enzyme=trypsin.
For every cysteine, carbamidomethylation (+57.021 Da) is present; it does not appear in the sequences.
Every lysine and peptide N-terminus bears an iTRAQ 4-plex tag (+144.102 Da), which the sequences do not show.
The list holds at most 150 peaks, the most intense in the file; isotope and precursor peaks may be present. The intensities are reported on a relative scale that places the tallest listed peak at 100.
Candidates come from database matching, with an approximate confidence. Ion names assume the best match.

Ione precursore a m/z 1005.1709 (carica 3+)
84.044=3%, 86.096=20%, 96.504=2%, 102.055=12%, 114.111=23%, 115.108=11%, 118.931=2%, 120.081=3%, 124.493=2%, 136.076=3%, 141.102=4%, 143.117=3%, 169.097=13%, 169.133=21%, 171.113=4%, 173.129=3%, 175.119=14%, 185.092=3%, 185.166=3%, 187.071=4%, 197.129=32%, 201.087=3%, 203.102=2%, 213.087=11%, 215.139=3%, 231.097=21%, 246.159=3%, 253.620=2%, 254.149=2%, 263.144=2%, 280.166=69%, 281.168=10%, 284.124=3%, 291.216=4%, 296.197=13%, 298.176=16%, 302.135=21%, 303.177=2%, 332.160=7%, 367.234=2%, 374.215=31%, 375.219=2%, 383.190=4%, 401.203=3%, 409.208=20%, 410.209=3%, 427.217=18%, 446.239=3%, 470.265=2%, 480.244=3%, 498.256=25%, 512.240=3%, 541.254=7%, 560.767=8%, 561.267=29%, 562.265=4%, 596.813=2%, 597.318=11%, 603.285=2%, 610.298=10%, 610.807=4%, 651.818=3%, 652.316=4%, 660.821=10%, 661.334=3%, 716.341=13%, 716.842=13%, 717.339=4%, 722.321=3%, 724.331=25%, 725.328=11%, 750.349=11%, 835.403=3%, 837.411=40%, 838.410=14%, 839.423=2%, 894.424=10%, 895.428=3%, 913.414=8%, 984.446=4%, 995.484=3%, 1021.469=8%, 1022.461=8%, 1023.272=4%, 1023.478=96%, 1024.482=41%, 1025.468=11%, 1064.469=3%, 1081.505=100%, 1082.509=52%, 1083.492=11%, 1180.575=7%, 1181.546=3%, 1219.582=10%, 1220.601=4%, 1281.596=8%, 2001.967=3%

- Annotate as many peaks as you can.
  - 175.119: y1 +R
- 303.177: y2 +Q
- 374.215: y3 +A
- 603.285: y5 +ND
- 750.349: y6 +F
- 913.414: y7 +Y
- 984.446: y8 +A
- 1081.505: y9 +P
- 541.254: y9²⁺
- 1180.575: y10 +V
- 1281.596: y11 +T
- 246.159: b1 +T
- 446.239: b3 +AE
- 561.267: b4 +D
- 724.331: b5 +Y
- 837.411: b6 +L
- 894.424: b7 +G
- 1023.478: b8 +E
- 1219.582: b10 +PV
- 1064.469: y9-NH3
- 995.484: a8
- 141.102: PA-CO internal
- 143.117: LG-CO internal
- 169.097: PA internal
- 169.133: PV-CO internal
- 171.113: LG internal
- 187.071: GE internal
- 197.129: PV internal
- 201.087: AE internal
- 203.102: TE-CO internal
- 213.087: TE-H2O internal
- 215.139: IT internal
- 231.097: TE internal
- 280.166: PVT-H2O internal
- 284.124: GEP internal
- 298.176: PVT internal
- 302.135: TEA internal
- 332.160: PAY internal
- 383.190: GEPV internal
- 401.203: VTEA internal
- 427.217: EPVT internal
- 498.256: PVTEA internal
- 84.044: immonium E-H2O
- 86.096: immonium L/I
- 102.055: immonium E
- 120.081: immonium F
- 136.076: immonium Y
- 114.111: reporter
- 115.108: reporter
- 281.168: PVT-H2O internal isotope
- 375.219: y3 isotope
- 725.328: b5 isotope
- 838.410: b6 isotope
- 895.428: b7 isotope
- 1024.482: b8 isotope
- 1082.509: y9 isotope

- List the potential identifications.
  TAEDYLGEPVTEAVITVPAYFNDAQR
Estimated confidence: near certain, 99%

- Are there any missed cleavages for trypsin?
  No site was missed.